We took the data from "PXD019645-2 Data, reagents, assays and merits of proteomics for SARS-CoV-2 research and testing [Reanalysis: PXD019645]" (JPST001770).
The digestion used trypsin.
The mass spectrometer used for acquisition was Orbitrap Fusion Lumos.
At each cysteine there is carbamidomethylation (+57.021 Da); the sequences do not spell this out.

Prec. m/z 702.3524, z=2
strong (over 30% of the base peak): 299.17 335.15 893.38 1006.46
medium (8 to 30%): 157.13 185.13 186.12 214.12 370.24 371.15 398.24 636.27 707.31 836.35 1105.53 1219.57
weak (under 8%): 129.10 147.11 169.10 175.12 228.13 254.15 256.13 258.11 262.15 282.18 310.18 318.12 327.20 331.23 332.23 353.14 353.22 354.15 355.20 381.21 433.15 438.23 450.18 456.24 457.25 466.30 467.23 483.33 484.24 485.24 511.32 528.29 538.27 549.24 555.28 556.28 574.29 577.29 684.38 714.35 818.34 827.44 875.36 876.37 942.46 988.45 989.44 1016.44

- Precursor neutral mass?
  1402.690 Da, calculated as (m/z − 1.00728) × 2.

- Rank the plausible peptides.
  AINVLGEASVDCR
Estimated confidence: 99%

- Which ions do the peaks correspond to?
  m/z 157.13: a2
m/z 175.12: y1
m/z 185.13: b2
m/z 186.12: NV-CO internal
m/z 214.12: NV internal
m/z 228.13: IN internal
m/z 258.11: GEA internal
m/z 299.17: b3
m/z 318.12: y2-NH3
m/z 327.20: INV internal
m/z 335.15: y2
m/z 370.24: a4
m/z 381.21: b4-NH3
m/z 398.24: b4
m/z 433.15: y3-NH3
m/z 450.18: y3
m/z 483.33: a5
m/z 511.32: b5
m/z 549.24: y4
m/z 636.27: y5
m/z 707.31: y6
m/z 818.34: y7-H2O
m/z 836.35: y7
m/z 875.36: y8-H2O
m/z 876.37: y8-H2O iso1
m/z 893.38: y8
m/z 988.45: y9-H2O
m/z 989.44: y9-NH3
m/z 1006.46: y9
m/z 1105.53: y10
m/z 1219.57: y11

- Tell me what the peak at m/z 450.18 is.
  m/z: 450.18 | Ion: y3 | Description: the last 3 residues (DCR), charge 1+